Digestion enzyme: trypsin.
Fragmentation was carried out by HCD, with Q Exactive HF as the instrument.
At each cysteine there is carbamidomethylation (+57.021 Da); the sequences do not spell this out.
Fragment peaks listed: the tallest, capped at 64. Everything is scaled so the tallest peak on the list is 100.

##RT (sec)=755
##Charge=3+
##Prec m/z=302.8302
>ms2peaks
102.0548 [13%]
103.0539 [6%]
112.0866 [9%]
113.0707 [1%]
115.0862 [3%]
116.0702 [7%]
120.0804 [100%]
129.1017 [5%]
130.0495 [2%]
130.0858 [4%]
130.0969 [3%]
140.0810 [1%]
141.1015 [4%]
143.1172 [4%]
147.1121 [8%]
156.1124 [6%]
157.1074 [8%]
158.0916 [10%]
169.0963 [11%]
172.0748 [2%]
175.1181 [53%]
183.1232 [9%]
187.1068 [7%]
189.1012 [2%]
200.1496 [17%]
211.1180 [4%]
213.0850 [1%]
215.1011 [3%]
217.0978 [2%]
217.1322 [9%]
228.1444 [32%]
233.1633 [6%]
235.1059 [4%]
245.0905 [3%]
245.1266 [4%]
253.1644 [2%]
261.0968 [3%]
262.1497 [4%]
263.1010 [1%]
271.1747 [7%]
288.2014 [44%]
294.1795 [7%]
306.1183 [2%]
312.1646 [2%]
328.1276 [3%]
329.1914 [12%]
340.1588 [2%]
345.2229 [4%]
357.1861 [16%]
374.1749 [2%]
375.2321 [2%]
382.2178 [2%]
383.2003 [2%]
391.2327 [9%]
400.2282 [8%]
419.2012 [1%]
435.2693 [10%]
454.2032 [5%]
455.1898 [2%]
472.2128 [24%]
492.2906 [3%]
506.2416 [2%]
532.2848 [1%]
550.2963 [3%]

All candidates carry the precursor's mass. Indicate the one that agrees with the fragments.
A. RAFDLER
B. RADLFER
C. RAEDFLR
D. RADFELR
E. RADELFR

RAEDFLR, choice C. Matched fragment ions of the b and y series: 2 for A, 2 for B, 7 for C, 3 for D and 4 for E.

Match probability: 99%
Assigned peaks:
120.08: F immonium
175.12: y1
288.20: y2
228.14: b2
472.21: b4
200.15: a2
357.19: b3
102.05: E immonium
329.19: a3
435.27: y3
158.09: y1-17
112.09: R-17 immonium
157.11: y1-18
271.17: y2-17
454.20: b4-18
211.12: b2-17
235.11: int DF-28
550.30: y4
455.19: b4-17
340.16: b3-17
532.28: y4-18
263.10: int DF